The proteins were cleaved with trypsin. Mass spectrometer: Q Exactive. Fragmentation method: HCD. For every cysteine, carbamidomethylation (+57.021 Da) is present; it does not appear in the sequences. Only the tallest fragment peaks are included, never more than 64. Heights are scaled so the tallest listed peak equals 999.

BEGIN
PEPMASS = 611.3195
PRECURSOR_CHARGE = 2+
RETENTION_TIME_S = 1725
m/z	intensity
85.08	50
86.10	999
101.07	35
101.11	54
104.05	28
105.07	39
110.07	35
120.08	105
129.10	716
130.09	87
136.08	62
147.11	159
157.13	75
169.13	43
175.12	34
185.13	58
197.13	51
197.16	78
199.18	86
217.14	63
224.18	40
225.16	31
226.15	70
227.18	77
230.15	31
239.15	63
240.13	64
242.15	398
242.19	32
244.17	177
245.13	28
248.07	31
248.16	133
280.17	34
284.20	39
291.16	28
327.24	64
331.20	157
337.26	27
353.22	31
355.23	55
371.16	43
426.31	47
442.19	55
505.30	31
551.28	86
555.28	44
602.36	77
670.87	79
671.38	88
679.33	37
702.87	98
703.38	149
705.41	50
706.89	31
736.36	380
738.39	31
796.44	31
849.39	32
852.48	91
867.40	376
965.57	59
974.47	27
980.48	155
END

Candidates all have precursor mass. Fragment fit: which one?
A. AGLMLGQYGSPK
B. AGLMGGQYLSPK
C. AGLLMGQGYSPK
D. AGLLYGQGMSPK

Answer: C
A count of matched b and y ions gives 8 for A, 5 for B, 10 for C and 8 for D.

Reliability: almost certain, 99%
Fragment assignments: Imm-L/I (86.10); a2 (101.07); Imm-K (101.11); Imm-M (104.05); y1-H2O (129.10); y1-NH3 (130.09); Imm-Y (136.08); y1 (147.11); int. LL-CO (199.18); int. LM-CO (217.14); y2-H2O (226.15); int. LL (227.18); b3 (242.15); y2 (244.17); int. LM (245.13); int. GLL (284.20); a4 (327.24); y3 (331.20); b4 (355.23); y5 (551.28); y6 (679.33); y7 (736.36); y8-H2O (849.39); y8 (867.40); y9 (980.48)